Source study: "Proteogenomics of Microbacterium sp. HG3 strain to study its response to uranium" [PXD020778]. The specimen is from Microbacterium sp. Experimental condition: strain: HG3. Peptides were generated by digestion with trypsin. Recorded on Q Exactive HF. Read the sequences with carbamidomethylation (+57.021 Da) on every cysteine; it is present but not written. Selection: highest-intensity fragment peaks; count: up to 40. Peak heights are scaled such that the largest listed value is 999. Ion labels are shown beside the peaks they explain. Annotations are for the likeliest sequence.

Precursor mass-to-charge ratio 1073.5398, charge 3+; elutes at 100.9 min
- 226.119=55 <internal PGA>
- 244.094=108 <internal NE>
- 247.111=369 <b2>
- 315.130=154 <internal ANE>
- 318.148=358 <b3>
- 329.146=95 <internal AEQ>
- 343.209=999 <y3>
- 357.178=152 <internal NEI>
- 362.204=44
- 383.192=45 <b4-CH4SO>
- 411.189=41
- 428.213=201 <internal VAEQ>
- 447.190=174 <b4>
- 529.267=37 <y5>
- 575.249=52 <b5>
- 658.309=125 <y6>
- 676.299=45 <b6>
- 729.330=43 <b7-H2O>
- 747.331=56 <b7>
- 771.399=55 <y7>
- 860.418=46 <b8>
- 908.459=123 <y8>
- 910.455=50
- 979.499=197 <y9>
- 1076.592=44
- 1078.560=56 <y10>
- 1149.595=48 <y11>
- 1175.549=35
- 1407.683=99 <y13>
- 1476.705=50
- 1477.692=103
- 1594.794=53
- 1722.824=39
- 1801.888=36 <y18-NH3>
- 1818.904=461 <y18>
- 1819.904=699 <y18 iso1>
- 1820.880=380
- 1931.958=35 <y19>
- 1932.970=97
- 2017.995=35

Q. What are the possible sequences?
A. M(+15.99)VAEQTAIANEILPGASVEEAVAHLEADPAR, 99%